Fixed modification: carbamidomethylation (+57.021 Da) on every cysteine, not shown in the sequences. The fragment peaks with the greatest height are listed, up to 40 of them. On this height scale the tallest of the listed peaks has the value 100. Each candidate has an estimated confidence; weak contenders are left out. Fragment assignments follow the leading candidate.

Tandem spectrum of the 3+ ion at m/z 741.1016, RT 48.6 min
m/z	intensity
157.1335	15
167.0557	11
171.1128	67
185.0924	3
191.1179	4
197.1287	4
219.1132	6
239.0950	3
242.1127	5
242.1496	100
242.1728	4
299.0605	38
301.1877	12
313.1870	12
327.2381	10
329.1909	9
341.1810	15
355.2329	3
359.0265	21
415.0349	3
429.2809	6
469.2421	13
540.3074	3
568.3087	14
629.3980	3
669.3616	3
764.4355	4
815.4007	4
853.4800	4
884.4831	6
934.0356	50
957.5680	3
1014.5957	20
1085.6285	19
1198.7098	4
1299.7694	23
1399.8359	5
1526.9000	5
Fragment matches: [(301.1877, "y3"), (429.2809, "y4"), (629.3980, "y6"), (957.5680, "y9"), (1014.5957, "y10"), (1085.6285, "y11"), (1198.7098, "y12"), (1299.7694, "y13"), (1526.9000, "y15"), (934.0356, "y19(2+)"), (171.1128, "b2"), (242.1496, "b3"), (355.2329, "b4"), (327.2381, "a4"), (185.0924, "PS internal"), (242.1127, "PSG internal"), (341.1810, "PSGV internal"), (469.2421, "PSGVQ internal"), (568.3087, "PSGVQV internal")]
Assignment: AVAIPSGVQVTLAGQTVTVKGPK, 0.99
Mods: none; Elemental formula: C99H173N27O30; Theoretical neutral mass: 2220.2842 Da; Precursor error: -0.5 ppm; Explained intensity: 70%; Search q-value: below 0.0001; Precursor neutral mass: 2220.283 Da; Order not shown by the fragments: A1-V2, P5-V8, Q9-V10, Q15-V17, T18-V19, G21-K23

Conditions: organism=Caulobacter vibrioides. Recorded for this sample: strain: NA1000 derivative; material: cells; extract: anti-FLAG co-immunoprecipitation after formaldehyde crosslinking. The proteins underwent trypsin digestion. Acquisition: HCD on Q Exactive Plus.